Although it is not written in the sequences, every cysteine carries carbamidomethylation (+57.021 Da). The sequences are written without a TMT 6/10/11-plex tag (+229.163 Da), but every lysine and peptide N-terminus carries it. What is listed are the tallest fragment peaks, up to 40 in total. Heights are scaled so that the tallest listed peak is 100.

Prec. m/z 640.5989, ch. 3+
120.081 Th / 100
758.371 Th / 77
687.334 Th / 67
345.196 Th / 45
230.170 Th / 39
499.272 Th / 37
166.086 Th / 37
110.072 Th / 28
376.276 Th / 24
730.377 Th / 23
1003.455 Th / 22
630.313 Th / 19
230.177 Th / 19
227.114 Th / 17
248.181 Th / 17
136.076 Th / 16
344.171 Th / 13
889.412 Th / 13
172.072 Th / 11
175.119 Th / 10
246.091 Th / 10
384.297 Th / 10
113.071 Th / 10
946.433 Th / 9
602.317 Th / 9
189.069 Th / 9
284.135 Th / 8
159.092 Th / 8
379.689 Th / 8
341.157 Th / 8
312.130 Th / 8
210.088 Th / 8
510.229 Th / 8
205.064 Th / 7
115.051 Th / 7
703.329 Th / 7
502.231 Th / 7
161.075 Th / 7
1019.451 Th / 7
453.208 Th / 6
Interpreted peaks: 120.081 imm. F, 758.371 b6, 687.334 b5, 345.196 b1, 230.170 tag ion, 499.272 b3, 166.086 y1, 730.377 a6, 1003.455 b9, 630.313 b4, 889.412 b7, 172.072 internal GGG, 246.091 internal GMG, 946.433 b8, 602.317 a4, 189.069 internal GM, 205.064 internal GM[Oxidation], 115.051 internal GG, 161.075 internal GM-CO
Top candidate: DPGMGAMGGMGGGM[Oxidation]GGGMF [low, 40%] / DPGMGAMGGM[Oxidation]GGGMGGGMF [low, 40%] / DPGMGAMGGMGGGMGGGM[Oxidation]F [very low, 20%]
Positional isomers that this scan does not fully resolve.
Protein: 60 kDa heat shock protein, mitochondrial (HSPD1, P10809) | Protein positions: 555-573

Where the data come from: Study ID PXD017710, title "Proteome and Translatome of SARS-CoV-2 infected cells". The biological source of the sample is Homo sapiens. Experimental condition: run type: fraction series; material: cells; fraction: 5. Protease: trypsin. Precursors were fragmented using HCD; instrument: Q Exactive HF.